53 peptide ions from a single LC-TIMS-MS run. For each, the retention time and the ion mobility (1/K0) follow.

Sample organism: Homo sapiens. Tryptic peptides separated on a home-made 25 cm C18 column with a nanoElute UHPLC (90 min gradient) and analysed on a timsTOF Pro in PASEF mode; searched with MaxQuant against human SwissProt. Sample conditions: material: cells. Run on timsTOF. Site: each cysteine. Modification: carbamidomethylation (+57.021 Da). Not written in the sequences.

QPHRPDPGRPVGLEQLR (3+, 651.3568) RT 20.3 min; 1/K0 = 0.867
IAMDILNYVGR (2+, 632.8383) RT 70.4 min; 1/K0 = 0.961
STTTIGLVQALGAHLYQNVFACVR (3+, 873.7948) RT 88.0 min; 1/K0 = 1.021
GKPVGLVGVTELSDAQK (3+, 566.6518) RT 39.9 min; 1/K0 = 0.823
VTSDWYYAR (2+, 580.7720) RT 33.4 min; 1/K0 = 0.917
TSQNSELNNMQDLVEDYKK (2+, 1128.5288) RT 49.4 min; 1/K0 = 1.227
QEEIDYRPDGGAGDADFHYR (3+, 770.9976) RT 31.4 min; 1/K0 = 0.958
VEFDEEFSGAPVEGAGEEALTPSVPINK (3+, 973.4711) RT 68.5 min; 1/K0 = 1.044
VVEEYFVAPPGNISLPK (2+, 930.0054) RT 67.7 min; 1/K0 = 1.133
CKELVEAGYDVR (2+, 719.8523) RT 23.5 min; 1/K0 = 1.004
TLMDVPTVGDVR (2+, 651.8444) RT 50.7 min; 1/K0 = 0.952
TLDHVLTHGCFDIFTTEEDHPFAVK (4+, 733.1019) RT 63.1 min; 1/K0 = 1.011
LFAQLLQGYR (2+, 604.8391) RT 62.8 min; 1/K0 = 0.911
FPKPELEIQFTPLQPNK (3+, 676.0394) RT 65.7 min; 1/K0 = 0.877
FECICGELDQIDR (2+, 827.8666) RT 51.6 min; 1/K0 = 1.072
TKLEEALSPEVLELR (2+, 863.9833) RT 58.8 min; 1/K0 = 1.141
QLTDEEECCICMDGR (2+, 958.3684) RT 32.3 min; 1/K0 = 1.122
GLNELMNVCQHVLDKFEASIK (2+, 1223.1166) RT 80.9 min; 1/K0 = 1.338
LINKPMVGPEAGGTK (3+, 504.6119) RT 20.4 min; 1/K0 = 0.796
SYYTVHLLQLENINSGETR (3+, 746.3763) RT 58.0 min; 1/K0 = 0.909
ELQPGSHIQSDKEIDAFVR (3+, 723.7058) RT 38.0 min; 1/K0 = 0.952
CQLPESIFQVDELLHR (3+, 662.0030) RT 76.7 min; 1/K0 = 0.918
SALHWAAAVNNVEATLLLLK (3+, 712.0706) RT 84.8 min; 1/K0 = 0.869
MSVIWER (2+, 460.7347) RT 41.3 min; 1/K0 = 0.812
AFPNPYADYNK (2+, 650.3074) RT 37.3 min; 1/K0 = 0.962
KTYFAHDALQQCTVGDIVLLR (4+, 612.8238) RT 58.1 min; 1/K0 = 0.918
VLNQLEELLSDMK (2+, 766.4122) RT 83.2 min; 1/K0 = 1.060
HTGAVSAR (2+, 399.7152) RT 1.7 min; 1/K0 = 0.762
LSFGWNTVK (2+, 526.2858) RT 51.2 min; 1/K0 = 0.863
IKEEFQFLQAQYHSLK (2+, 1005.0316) RT 48.2 min; 1/K0 = 1.291
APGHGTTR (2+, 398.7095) RT 7.4 min; 1/K0 = 0.764
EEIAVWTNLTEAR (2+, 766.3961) RT 61.4 min; 1/K0 = 1.061
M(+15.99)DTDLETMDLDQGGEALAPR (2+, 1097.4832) RT 53.7 min; 1/K0 = 1.223
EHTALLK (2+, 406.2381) RT 9.6 min; 1/K0 = 0.788
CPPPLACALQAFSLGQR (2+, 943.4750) RT 81.6 min; 1/K0 = 1.147
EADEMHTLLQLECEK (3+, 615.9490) RT 52.7 min; 1/K0 = 0.838
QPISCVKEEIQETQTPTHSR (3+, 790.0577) RT 26.3 min; 1/K0 = 1.020
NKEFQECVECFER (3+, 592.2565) RT 32.8 min; 1/K0 = 0.838
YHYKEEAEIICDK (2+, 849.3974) RT 19.8 min; 1/K0 = 1.088
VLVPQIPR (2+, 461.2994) RT 44.1 min; 1/K0 = 0.830
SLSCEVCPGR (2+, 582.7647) RT 16.4 min; 1/K0 = 0.880
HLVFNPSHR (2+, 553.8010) RT 12.3 min; 1/K0 = 0.896
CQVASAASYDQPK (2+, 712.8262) RT 14.5 min; 1/K0 = 1.013
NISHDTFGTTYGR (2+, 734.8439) RT 20.2 min; 1/K0 = 1.010
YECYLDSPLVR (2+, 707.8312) RT 49.5 min; 1/K0 = 1.004
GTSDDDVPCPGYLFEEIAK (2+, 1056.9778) RT 78.3 min; 1/K0 = 1.202
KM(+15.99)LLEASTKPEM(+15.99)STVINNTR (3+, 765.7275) RT 46.1 min; 1/K0 = 1.032
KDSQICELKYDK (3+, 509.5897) RT 13.5 min; 1/K0 = 0.821
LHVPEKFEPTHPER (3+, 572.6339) RT 19.4 min; 1/K0 = 0.875
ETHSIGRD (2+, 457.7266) RT 7.0 min; 1/K0 = 0.797
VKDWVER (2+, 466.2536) RT 12.5 min; 1/K0 = 0.822
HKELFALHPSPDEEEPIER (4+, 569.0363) RT 33.3 min; 1/K0 = 0.878
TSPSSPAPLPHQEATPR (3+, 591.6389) RT 17.6 min; 1/K0 = 0.892